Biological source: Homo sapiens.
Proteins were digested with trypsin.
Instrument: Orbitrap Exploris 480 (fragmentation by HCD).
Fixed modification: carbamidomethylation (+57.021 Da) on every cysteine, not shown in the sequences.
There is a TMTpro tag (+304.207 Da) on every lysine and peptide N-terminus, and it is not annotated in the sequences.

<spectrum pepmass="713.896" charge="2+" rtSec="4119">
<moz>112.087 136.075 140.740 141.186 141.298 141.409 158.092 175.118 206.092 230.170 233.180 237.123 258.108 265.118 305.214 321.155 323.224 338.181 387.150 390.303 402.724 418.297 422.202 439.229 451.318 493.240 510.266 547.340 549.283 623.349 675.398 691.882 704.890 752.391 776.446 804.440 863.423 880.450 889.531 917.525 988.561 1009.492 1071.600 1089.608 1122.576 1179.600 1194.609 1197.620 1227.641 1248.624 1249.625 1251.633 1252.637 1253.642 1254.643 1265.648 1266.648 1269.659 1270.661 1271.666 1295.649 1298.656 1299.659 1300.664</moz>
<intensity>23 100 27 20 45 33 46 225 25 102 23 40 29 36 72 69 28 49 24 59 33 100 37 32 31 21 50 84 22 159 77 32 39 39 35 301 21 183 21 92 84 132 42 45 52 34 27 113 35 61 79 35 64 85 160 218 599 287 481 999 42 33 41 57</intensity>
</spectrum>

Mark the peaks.
112.087: immonium R-NH3
136.075: immonium Y
158.092: y1-NH3
175.118: y1
305.214: whole tag
321.155: y2-NH3
338.181: y2
387.150: EQE internal
390.303: a1
418.297: b1
422.202: y3-NH3
439.229: y3
493.240: y4-NH3
510.266: y4
547.340: b2
623.349: y5
675.398: b3
704.890: p-H2O(2+)
752.391: y6
776.446: a4
804.440: b4
863.423: y7-NH3
880.450: y7
889.531: a5
917.525: b5
988.561: b6
1009.492: y8
1071.600: b7-H2O
1089.608: b7

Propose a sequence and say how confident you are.
LEQEIATYR
Confidence: 0.99
Next best: n/a

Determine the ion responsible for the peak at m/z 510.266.
The peak at m/z 510.266 is assigned to y4, which represents the last 4 residues (ATYR), charge 1+.

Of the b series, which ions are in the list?
b1, b2, b3, b4, b5, b6 and b7.

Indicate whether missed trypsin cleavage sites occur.
Missed cleavages: none.